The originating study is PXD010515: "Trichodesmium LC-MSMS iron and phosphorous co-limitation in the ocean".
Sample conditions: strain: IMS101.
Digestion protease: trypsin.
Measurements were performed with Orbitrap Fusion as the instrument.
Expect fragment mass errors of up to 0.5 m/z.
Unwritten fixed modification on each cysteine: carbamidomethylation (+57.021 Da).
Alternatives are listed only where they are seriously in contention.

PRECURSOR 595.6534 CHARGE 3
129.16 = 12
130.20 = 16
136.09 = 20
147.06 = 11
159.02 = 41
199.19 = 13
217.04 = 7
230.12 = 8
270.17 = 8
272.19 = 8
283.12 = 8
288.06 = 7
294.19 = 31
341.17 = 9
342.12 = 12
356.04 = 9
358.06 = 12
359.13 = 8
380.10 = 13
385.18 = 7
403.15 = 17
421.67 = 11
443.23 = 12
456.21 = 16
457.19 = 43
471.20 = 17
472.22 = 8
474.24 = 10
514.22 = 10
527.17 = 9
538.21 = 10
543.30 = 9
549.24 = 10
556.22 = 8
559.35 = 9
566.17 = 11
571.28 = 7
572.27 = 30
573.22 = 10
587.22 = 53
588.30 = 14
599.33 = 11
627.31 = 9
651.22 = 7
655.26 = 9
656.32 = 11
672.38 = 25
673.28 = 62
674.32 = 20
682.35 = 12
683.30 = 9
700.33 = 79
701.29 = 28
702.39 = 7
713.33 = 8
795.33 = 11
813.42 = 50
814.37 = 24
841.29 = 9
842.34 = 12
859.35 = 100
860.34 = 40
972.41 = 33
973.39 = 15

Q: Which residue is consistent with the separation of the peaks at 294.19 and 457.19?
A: The peaks are 163.00 apart, matching tyrosine (Y) with residue mass 163.06.

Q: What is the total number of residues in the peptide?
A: The peptide is 14 residues long.

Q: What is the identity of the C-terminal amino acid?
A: That is lysine (K).

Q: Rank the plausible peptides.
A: TKEDLLILWTDYFK
Assignment confidence: confident, 99%
Also possible: none in contention

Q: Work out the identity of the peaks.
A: y6 at 859.35 | b6 at 700.33 | y5 at 673.28 | b5 at 587.22 | b7 at 813.42 | y3 at 457.19 | imm(W) at 159.02 | y6 13C at 860.34 | y7 at 972.41 | y2 at 294.19 | y4 at 572.27 | b6 13C at 701.29 | a6 at 672.38 | b7 13C at 814.37 | y5 13C at 674.32 | imm(Y) at 136.09 | b4-H2O at 456.21 | y7 13C at 973.39 | b5 13C at 588.30 | b6-H2O at 682.35 | y6-NH3 or y13++ at 842.34 | b3-NH3 at 342.12 | y1 at 147.06 | y4 13C at 573.22 | b4 at 474.24 | b3-H2O at 341.17 | y5-H2O at 655.26 | y8++ at 543.30 | y6-H2O at 841.29 | b2 at 230.12

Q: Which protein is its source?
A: Putative nickel-containing superoxide dismutase (NISOD) (Tery_0891, Q117N2), residues 85 to 98.

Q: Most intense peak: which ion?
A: m/z 859.35 = y6; the last 6 residues (WTDYFK), charge 1+.

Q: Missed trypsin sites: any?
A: 1 in total, after K2.

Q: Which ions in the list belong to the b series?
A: b2, b4, b5, b6 and b7.